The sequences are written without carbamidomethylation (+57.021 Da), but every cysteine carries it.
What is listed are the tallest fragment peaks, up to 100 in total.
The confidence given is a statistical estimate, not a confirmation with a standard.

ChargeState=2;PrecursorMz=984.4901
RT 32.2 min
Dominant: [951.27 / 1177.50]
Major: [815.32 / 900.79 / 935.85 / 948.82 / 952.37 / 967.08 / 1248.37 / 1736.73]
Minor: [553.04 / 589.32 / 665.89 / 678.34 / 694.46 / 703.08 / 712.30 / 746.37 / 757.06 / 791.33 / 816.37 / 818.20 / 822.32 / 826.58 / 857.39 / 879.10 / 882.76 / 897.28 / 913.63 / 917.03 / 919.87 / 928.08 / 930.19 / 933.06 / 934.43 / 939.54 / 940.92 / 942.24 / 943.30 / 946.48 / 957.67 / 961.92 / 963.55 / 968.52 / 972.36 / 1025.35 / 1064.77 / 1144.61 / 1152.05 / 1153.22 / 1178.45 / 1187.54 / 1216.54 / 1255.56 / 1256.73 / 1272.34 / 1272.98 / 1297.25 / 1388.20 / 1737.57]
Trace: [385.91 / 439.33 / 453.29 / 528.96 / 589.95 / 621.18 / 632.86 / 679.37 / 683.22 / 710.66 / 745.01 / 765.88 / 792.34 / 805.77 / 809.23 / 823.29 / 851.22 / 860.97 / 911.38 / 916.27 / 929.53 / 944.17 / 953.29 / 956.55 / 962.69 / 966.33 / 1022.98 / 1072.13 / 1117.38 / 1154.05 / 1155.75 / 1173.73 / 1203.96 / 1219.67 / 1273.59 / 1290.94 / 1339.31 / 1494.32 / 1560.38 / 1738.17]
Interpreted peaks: 589.32 y10^2 | 621.18 y5 | 678.34 y6 | 679.37 y6 13C | 791.33 b7 | 792.34 b7 13C | 815.32 y7 | 816.37 y7 13C | 943.30 y8 | 944.17 y8 13C | 1025.35 b9 | 1177.50 y10 | 1178.45 y10 13C | 1248.37 y11 | 1736.73 b15 | 1737.57 b15 13C
Peptide: GFLCNQAPHKHGFLEGR
Chance of being right: 99%
Theoretical neutral mass: 1966.9584 Da | Backbone bonds with an ion: 7 of 16 | From protein: DNA dC->dU-editing enzyme APOBEC-3G (APOBEC3G, Q9HC16) | Residues: 240-256 | Protein's organism: Homo sapiens | Observed mass: 1966.966 Da

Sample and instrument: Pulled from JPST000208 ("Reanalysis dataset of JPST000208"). The specimen is from Homo sapiens. The sample: material: cultured cells; health: colorectal cancer; mixed cell lines: SW480 (non-metastatic) and SW620 (metastatic). Proteins were proteolysed with trypsin. For these measurements the instrument was LTQ Orbitrap Velos. Expect fragment mass errors of up to 0.5 m/z.